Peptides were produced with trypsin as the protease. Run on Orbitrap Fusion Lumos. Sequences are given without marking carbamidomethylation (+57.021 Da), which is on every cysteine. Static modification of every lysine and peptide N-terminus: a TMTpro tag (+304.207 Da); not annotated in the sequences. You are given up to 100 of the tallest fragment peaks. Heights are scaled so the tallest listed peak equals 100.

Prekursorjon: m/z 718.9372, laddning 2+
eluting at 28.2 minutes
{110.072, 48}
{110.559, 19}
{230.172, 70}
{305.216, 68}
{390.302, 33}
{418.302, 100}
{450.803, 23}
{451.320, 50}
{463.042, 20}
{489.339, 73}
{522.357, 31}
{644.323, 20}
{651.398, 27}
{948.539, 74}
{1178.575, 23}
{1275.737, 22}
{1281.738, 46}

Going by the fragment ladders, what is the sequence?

Precursor: m/z 718.9372; charge: 2+; neutral mass: 1435.860 Da.

The y series goes from the C-terminus, and its starting value is water plus a proton (19.018):
y1 451.320: +432.302 = K(+304.21)
y2 522.357: +71.037 = A
y3 651.398: +129.041 = E
y(n) 948.539: +297.141 = a gap, not read here
From the final y ion to the full peptide (MH+): 488.33 = perhaps A + L/I, after taking off the terminal +304.21 (order unknown)

b series, N-terminal end first, starting from the mass of a proton (1.007):
b1 418.302: +417.295 = L/I with the terminal +304.21
b2 489.339: +71.037 = A

Sequence with mass gaps: LA<gap 297.141>EAK. Leu and Ile weigh the same, so both are written L.

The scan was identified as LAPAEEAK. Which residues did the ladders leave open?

297.141 Da is PAE, whose residues add up to 297.132.
The peptide's calculated mass is 1435.853 Da.

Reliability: 0.99
What each peak is: 305.216 -> tag ion, 390.302 -> a1, 418.302 -> b1, 451.320 -> y1, 489.339 -> b2, 522.357 -> y2, 651.398 -> y3, 948.539 -> y6